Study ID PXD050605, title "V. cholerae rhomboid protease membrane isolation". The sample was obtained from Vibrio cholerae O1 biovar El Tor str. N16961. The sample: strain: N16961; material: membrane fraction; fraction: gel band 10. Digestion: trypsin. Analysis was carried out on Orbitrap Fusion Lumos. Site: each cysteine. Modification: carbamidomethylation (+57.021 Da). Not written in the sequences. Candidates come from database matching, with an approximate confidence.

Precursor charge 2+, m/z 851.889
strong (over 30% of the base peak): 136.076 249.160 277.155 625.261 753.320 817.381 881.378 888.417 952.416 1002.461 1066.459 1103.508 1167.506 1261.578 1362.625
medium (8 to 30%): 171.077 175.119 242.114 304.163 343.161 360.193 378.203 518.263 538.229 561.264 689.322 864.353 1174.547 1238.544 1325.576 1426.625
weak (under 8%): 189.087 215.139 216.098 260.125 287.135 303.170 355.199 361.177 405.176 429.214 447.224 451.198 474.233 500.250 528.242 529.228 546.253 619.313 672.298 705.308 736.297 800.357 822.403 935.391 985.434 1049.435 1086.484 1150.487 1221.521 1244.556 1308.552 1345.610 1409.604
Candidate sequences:
* YLTSATNAQQSSM(+15.99)ER | 99%
Modified residues: oxidation on M13
Cleavages seen: 13 of 14
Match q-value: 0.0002
Taxon: Vibrio cholerae
Order not fixed by the main ion series: Y1-L2
What each peak is:
249.160: a2
1103.508: y10-CH4SO
136.076: immonium Y
277.155: b2
1167.506: y10
881.378: y7
1066.459: y9
625.261: y5
753.320: y6
1002.461: y9-CH4SO
952.416: y8
1362.625: y13-CH4SO
1261.578: y12-CH4SO
888.417: y8-CH4SO
817.381: y7-CH4SO
1426.625: y13
1325.576: y12
1174.547: y11-CH4SO
1238.544: y11
689.322: y6-CH4SO
242.114: internal TSA-H2O
538.229: y4
561.264: y5-CH4SO
378.203: b3
175.119: y1
171.077: internal TS-H2O
360.193: b3-H2O
518.263: b5-H2O
864.353: y7-NH3
304.163: y2
474.233: y4-CH4SO
215.139: internal LT
447.224: b4-H2O
260.125: internal TSA
1150.487: y10-NH3
736.297: y6-NH3
1049.435: y9-NH3
451.198: y3
287.135: y2-NH3
189.087: internal TS
619.313: b6-H2O
1308.552: y12-NH3
822.403: b8
1221.521: y11-NH3
1409.604: y13-NH3
705.308: y13-NH3++
216.098: internal TN
935.391: y8-NH3